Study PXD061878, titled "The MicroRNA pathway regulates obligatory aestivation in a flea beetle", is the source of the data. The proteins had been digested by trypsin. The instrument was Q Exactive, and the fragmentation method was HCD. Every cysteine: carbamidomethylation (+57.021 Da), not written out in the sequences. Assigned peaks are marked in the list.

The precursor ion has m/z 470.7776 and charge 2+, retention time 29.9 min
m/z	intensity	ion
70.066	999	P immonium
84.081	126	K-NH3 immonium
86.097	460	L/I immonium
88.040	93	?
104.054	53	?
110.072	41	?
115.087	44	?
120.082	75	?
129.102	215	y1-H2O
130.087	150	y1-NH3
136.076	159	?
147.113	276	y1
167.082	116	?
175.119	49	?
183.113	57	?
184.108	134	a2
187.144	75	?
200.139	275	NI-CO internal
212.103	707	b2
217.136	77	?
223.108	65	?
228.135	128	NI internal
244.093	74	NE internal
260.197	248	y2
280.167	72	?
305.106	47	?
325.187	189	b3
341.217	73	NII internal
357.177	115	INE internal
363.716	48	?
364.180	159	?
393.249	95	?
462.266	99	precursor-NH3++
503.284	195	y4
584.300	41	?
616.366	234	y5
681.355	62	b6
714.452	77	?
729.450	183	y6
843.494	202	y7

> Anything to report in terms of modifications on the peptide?
No modifications to list.

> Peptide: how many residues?
8 residues long.

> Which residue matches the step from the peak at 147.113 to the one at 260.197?
The gap amounts to 113.084; the matching residue is leucine or isoleucine (L/I) at residue mass 113.084.

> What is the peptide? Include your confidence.
PNIINEIK
Chance of being right: 99%
Next best: nothing close